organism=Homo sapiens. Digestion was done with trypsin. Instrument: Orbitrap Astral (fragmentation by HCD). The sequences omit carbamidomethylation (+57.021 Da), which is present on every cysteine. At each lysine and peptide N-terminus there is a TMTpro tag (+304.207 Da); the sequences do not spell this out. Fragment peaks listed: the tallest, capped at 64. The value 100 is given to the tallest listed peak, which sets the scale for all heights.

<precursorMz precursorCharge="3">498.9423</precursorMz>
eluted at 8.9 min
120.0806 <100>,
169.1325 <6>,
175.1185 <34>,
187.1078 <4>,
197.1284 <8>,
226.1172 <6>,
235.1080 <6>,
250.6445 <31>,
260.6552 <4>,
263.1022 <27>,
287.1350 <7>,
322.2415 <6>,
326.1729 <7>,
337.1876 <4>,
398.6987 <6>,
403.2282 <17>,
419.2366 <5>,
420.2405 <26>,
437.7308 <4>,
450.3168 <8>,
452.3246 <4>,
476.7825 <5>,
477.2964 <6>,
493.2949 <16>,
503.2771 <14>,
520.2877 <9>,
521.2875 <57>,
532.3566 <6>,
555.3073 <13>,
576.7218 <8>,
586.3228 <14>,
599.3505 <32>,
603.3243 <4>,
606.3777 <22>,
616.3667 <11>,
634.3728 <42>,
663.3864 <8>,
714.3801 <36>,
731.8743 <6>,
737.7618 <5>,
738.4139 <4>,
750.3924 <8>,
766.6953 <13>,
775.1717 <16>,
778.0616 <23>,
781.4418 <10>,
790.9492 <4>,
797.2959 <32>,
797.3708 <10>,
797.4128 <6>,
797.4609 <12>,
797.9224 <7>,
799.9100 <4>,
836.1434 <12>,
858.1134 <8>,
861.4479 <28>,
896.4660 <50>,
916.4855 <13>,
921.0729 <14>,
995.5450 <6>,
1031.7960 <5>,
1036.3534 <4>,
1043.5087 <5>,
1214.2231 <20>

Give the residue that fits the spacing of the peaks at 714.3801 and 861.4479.
Measured gap 147.0678 versus residue mass 147.0684: a match to phenylalanine (F).

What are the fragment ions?
* 120.0806 = Imm-F
* 169.1325 = internal VP-CO
* 175.1185 = y1+
* 197.1284 = internal VP
* 235.1080 = internal FD-CO
* 250.6445 = y4++
* 263.1022 = internal FD
* 287.1350 = y2-NH3+
* 326.1729 = internal PVE
* 403.2282 = y3+
* 420.2405 = b1+
* 493.2949 = a2+
* 503.2771 = b2-H2O+
* 521.2875 = b2+
* 599.3505 = y5+
* 606.3777 = a3+
* 616.3667 = b3-H2O+
* 634.3728 = b3+
* 714.3801 = y6+
* 781.4418 = b4+
* 861.4479 = y7+
* 896.4660 = b5+

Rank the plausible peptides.
DTIFDVPVER
Chance of being right: 99%

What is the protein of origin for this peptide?
Gamma-butyrobetaine dioxygenase (BBOX1, O75936), residues 297 to 306.